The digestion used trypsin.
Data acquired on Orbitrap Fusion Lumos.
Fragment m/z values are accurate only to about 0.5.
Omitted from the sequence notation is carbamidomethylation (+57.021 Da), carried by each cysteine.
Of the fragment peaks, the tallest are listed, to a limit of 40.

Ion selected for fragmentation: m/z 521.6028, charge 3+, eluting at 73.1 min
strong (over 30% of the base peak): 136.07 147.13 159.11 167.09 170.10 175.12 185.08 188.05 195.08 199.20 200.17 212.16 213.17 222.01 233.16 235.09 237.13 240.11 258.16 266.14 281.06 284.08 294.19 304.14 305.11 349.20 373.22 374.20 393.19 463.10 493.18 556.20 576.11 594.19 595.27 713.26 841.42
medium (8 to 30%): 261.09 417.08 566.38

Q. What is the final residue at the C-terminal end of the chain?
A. Lysine, K.

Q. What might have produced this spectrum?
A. GHATLGGPNTTYVFK - 99%

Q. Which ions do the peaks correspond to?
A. imm Y 136.07; y1 147.13; a2 167.09; b2 195.08; b3 266.14; y2 294.19; b4-H2O 349.20; y3 393.19; y4 556.20; a7 566.38

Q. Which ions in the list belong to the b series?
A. b2 and b3.

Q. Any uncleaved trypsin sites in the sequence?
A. Count: 0.

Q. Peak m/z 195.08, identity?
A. m/z 195.08 is labelled b2, which refers to the first 2 residues (GH), charge 1+.